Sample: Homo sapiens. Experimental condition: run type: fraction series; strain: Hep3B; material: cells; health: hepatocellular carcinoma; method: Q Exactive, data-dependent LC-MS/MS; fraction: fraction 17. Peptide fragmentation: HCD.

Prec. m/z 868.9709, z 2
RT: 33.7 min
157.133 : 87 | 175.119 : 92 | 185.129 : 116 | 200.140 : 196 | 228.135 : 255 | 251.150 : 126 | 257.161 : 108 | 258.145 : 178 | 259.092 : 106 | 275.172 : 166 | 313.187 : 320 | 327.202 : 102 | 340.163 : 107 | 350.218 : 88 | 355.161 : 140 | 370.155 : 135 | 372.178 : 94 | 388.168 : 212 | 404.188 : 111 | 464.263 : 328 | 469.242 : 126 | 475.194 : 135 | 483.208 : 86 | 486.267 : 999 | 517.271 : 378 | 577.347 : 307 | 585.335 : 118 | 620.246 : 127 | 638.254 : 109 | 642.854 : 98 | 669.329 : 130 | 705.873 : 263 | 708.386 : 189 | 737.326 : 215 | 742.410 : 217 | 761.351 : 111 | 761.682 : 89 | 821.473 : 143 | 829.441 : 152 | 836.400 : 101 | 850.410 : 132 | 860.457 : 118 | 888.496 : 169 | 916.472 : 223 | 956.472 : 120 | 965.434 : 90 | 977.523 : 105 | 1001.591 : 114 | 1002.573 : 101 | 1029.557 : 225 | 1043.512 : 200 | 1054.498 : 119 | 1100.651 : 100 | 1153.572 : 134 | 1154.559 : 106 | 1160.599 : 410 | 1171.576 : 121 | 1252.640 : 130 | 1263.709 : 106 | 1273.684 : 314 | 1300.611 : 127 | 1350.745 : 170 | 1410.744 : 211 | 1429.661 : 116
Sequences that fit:
1) NIVHLMLSSPEQIQK	99%
PTMs: none
Calculated monoisotopic mass: 1735.9291 Da
Precursor error: -1.1 ppm
Matched intensity: 41%
Organism: Homo sapiens
Peak identities:
1160.599	y10
464.263	b4
1273.684	y11
577.347	b5
705.873	y12++
228.135	b2
1029.557	y9
916.472	y8
742.410	y6
1410.744	y12
200.140	a2
708.386	b6
258.145	y2-NH3
275.172	y2
829.441	y7
821.473	b7
355.161	PEQ internal
860.457	precursor-NH3++
257.161	y2-H2O
977.523	b9-H2O
327.202	b3
350.218	IVH internal
Likely co-fragmented peptide: SYHSYVIGFVVPNQK (2+), giving b4 475.194, y4 486.267, y5 585.335, b5 638.254, b6 737.326, b7 850.410, y8 888.496, b9 1054.498, y10 1100.651, b10 1153.572, b11 1252.640, y11 1263.709, y12 1350.745